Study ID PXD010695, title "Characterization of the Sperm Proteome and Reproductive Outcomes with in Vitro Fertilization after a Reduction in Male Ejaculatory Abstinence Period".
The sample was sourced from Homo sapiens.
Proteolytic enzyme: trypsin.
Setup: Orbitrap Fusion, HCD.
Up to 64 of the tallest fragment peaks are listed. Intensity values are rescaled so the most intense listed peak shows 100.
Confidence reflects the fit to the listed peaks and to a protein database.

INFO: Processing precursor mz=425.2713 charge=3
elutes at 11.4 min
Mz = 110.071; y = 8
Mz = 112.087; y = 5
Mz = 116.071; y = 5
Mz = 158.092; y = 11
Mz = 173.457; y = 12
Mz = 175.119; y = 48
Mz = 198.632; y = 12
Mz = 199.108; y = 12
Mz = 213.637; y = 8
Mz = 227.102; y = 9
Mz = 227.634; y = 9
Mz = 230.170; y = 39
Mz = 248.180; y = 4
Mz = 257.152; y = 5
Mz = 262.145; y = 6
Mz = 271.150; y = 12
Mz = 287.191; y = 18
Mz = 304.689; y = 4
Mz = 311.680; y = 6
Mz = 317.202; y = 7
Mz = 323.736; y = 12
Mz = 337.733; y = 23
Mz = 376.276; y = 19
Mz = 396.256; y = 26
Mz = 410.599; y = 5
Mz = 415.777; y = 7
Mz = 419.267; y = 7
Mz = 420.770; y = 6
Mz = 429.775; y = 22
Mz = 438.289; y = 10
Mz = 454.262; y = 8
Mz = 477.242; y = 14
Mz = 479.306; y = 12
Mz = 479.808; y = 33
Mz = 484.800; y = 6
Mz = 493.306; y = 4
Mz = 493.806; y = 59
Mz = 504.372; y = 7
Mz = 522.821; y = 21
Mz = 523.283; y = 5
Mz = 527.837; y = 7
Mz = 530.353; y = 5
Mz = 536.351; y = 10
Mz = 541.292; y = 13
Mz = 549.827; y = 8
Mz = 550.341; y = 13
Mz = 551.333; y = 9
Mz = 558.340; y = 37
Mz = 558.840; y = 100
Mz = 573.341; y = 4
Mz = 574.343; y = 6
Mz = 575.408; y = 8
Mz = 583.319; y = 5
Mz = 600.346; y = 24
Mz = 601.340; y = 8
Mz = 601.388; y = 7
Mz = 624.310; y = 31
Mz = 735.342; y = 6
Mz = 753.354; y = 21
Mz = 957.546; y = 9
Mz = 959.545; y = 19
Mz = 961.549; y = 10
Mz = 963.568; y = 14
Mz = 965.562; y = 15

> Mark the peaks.
- immonium R-NH3, 112.09
- y1-NH3, 158.09
- y1, 175.12
- whole tag, 230.17
- b1, 317.20
- b2++, 337.73
- precursor-H2O+++, 419.27
- b4-H2O++, 420.77
- b4++, 429.78
- y6++, 479.31
- b5-H2O++, 484.80
- b5++, 493.81
- y5-NH3, 583.32
- y5, 600.35

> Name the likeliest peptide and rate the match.
(tmt)-SK(tmt)PSQIR
Probability: 98%

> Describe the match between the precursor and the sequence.
Calculated m/z: 425.2713; error: +0.1 ppm.

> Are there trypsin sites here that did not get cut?
No site was missed.

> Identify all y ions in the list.
y1, y5 and y6.